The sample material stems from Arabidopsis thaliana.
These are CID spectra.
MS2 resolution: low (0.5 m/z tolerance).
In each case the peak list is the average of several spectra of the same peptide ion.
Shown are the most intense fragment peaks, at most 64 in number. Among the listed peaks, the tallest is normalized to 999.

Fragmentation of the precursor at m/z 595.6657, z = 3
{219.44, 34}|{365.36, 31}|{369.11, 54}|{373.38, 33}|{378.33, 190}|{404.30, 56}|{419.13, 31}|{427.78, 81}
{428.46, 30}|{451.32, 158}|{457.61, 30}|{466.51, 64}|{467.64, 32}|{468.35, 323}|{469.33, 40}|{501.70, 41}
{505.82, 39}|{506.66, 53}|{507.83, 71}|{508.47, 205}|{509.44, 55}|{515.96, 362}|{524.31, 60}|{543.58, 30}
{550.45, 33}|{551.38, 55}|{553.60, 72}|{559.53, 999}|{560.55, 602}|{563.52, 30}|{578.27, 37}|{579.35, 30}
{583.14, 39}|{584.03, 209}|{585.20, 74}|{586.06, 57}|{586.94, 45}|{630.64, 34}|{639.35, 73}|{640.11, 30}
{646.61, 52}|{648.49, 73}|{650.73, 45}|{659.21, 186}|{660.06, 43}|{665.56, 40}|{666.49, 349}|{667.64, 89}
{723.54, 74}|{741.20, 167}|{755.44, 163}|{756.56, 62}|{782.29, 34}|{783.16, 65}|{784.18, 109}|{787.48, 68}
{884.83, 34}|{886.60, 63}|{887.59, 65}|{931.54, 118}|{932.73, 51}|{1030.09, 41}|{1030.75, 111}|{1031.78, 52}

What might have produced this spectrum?
  (itraq8)-YPTPPAVC(cam)SGK(itraq8) (0.99)

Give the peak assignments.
[(451.32, "y1"), (508.47, "y2"), (755.44, "y4"), (378.33, "y4++"), (427.78, "y5++"), (468.35, "b1"), (666.49, "b3"), (931.54, "b6"), (1030.75, "b7"), (515.96, "b7++"), (639.35, "b9++"), (659.21, "y10++ or b10-H2O++"), (469.33, "b1 13C"), (509.44, "y2 13C"), (667.64, "b3 13C"), (756.56, "y4 13C"), (932.73, "b6 13C"), (1031.78, "b7 13C")]

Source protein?
Catalase-2 (CAT2, P25819), residues 406 to 416.

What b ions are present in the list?
b1, b3, b6, b7 and b9.

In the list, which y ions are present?
y1, y2, y4 and y5.